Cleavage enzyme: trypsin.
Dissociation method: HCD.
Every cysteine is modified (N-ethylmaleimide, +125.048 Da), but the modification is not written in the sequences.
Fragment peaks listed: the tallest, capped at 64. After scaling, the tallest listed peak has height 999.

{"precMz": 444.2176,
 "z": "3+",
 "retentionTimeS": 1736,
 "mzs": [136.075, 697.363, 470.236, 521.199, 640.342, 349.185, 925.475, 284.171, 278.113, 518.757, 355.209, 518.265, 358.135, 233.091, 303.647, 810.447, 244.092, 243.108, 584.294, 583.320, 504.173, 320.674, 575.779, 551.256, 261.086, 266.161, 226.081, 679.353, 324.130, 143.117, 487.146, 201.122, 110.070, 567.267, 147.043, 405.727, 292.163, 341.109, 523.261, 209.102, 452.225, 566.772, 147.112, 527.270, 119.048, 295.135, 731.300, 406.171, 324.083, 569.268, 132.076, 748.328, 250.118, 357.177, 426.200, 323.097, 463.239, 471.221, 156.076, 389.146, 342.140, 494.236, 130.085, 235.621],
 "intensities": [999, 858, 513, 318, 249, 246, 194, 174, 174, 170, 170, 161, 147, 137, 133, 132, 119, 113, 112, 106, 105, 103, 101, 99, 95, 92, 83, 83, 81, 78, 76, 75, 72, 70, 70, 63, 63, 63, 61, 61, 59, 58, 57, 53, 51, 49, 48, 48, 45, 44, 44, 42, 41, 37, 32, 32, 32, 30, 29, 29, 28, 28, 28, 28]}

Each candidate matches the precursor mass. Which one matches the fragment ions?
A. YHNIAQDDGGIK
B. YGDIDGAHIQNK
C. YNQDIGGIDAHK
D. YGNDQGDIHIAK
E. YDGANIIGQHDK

Answer: C

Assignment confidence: near certain
Fragment annotation: imm H (110.070), y1-NH3 (130.085), imm Y (136.075), y1 (147.112), internal AH (209.102), y4(2+) (235.621), internal NQ (243.108), internal QD (244.092), a2 (250.118), b2-NH3 (261.086), y2-H2O (266.161), b2 (278.113), y2 (284.171), y5(2+) (292.163), y6(2+) (320.674), internal DAH (324.130), y7(2+) (349.185), y3 (355.209), internal QDI (357.177), internal NQD (358.135), b3-NH3 (389.146), y8(2+) (405.727), b3 (406.171), y4-H2O (452.225), y9(2+) (463.239), y4 (470.236), internal NQDI (471.221), b4-NH3 (504.173), y10-H2O(2+) (518.265), y10-NH3(2+) (518.757), b4 (521.199), y10(2+) (527.270), y11-NH3(2+) (575.779), y5 (583.320), y11(2+) (584.294), y6 (640.342), y7-H2O (679.353), y7 (697.363), b7-NH3 (731.300), b7 (748.328), y8 (810.447), y9 (925.475)